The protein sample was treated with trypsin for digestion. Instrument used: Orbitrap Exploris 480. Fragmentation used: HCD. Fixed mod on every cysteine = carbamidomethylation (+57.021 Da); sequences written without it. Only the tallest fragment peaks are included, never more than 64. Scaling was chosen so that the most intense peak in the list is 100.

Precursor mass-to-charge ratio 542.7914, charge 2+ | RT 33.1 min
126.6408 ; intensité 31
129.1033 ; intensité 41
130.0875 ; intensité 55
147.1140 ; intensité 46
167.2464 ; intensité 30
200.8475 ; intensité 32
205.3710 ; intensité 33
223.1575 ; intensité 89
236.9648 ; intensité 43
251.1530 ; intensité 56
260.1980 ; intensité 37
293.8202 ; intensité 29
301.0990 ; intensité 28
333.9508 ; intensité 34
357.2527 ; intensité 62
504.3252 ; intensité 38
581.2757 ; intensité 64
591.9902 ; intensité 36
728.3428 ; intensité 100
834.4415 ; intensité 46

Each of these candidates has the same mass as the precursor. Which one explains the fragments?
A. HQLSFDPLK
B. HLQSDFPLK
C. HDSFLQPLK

B, which is HLQSDFPLK.

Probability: 99%
Marked peaks: 728.3428 = b6, 223.1575 = a2, 581.2757 = b5, 357.2527 = y3, 251.1530 = b2, 130.0875 = y1-NH3, 834.4415 = y7, 147.1140 = y1, 129.1033 = y1-H2O, 504.3252 = y4, 260.1980 = y2